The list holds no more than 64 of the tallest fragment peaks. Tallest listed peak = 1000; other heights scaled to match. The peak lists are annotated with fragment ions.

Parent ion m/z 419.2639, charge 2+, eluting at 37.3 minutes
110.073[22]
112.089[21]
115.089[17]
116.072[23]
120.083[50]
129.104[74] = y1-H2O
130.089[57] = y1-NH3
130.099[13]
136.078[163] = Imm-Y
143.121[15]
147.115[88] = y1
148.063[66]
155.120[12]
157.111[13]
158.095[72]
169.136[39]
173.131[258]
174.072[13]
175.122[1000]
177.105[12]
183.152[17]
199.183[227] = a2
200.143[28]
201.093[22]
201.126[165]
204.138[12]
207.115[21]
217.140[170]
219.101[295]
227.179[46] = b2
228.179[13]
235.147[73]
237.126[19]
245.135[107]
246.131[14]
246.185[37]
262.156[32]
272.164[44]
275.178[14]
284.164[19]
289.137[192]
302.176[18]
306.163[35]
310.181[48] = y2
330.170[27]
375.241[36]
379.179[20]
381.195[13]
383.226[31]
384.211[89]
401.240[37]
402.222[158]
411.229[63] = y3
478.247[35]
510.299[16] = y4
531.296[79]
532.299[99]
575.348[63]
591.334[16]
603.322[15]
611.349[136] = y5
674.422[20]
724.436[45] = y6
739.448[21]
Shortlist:
#1 IITVTYK - confident, 99%
Elemental formula: C40H68N8O11
Calculated monoisotopic mass: 836.5008 Da
Precursor error: +14.9 ppm
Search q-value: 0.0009
Measured neutral mass: 836.513 Da
Residues whose order the peaks leave open: none

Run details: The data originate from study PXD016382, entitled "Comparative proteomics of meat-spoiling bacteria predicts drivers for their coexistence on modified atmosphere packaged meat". The sample: material: bacterial cells; medium: meat simulation medium; time: exponential growth phase. Enzyme: trypsin. The measurements used Q Exactive HF-X as the mass spectrometer and HCD for fragmentation.